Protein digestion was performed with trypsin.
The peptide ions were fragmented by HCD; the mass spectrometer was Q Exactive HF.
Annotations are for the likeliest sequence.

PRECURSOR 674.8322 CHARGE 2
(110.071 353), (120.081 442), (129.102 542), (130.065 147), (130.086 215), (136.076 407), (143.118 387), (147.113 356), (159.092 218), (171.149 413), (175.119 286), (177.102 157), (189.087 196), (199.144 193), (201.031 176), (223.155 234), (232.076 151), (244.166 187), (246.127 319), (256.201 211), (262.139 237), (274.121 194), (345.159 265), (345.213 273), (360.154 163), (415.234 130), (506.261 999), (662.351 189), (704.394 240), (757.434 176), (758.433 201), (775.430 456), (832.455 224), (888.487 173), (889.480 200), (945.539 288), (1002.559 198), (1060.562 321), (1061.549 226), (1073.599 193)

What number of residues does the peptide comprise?
The peptide is 13 residues long.

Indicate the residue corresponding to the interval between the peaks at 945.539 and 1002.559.
The step is 57.020; glycine (G) has residue mass 57.021 and matches it.

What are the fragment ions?
506.261: y4; 129.102: y1-H2O; 775.430: y7; 120.081: Imm-F; 147.113: y1; 945.539: y9; 262.139: y2; 832.455: y8; 130.086: y1-NH3; 1002.559: y10; 662.351: y6; 360.154: PFD internal; 232.076: b2

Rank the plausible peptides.
AC(+57.02)DGLGLGVPFDK
Posterior probability: 0.99

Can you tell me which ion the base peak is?
m/z 506.261 is identified as y4, representing the last 4 residues (PFDK), charge 1+.

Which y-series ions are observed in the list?
y1, y2, y4, y6, y7, y8, y9 and y10.

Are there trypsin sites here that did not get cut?
None present.

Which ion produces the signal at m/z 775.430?
Ion: y7. m/z: 775.430. Corresponds to the last 7 residues (LGVPFDK), charge 1+.